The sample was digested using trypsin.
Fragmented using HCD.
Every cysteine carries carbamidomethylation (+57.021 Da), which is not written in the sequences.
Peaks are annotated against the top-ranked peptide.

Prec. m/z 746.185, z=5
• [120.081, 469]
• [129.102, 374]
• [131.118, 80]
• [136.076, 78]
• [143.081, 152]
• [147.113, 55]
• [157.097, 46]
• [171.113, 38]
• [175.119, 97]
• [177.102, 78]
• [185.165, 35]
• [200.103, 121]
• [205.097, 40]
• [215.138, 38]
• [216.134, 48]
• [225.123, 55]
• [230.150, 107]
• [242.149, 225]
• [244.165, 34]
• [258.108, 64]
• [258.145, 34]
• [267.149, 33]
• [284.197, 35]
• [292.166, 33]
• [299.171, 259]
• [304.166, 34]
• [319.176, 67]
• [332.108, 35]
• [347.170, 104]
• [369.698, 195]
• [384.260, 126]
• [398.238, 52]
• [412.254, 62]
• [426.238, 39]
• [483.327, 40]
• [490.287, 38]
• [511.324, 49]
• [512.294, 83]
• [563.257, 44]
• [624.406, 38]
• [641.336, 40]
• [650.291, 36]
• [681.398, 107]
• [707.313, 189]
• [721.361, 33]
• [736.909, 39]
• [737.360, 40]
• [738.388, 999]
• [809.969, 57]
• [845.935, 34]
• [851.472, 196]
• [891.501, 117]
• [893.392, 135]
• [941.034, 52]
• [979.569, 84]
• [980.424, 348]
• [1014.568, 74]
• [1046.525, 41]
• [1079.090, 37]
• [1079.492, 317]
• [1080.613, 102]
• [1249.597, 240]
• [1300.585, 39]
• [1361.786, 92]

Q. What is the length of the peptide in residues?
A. It has 32 residues.

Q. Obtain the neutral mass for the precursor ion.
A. Mass (neutral) 3725.889 Da, computed as (m/z − 1.00728) × 5.

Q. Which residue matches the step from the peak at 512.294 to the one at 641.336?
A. For a gap of 129.042, the match is glutamate (E), with residue mass 129.043.

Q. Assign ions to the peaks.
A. 175.119 y1+ +R | 512.294 y4+ +ISH | 641.336 y5+ +E | 738.388 y6+ +P | 369.698 y6++ | 851.472 y7+ +L | 426.238 y7++ | 979.569 y8+ +K | 490.287 y8++ | 1080.613 y9+ +T | 1361.786 y12+ +PAI | 681.398 y12++ | 809.969 y14++ +KE | 891.501 y15++ +Y | 941.034 y16++ +V | 1014.568 y17++ +F | 1079.090 y18++ +E | 143.081 b1+ +[Carbamyl]-V | 200.103 b2+ +G | 347.170 b3+ +F | 721.361 y6-NH3+ | 736.909 y13-H2O++ | 319.176 a3+ | 177.102 int. GF-CO | 205.097 int. GF | 215.138 int. IT | 216.134 int. SK | 230.150 int. TK | 258.108 int. EQ | 258.145 int. KE | 292.166 int. YK | 511.324 int. PAITK | 624.406 int. PAITKL | 120.081 imm(F) | 136.076 imm(Y)

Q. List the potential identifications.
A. [Carbamyl]-VGFFGSKFGDLDEQEFVYKEPAITKLPEISHR
Certainty: firm

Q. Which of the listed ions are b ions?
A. b1, b2 and b3.

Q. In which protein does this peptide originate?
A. Dedicator of cytokinesis protein 8 (DOCK8, Q8NF50), residues 1797 to 1828.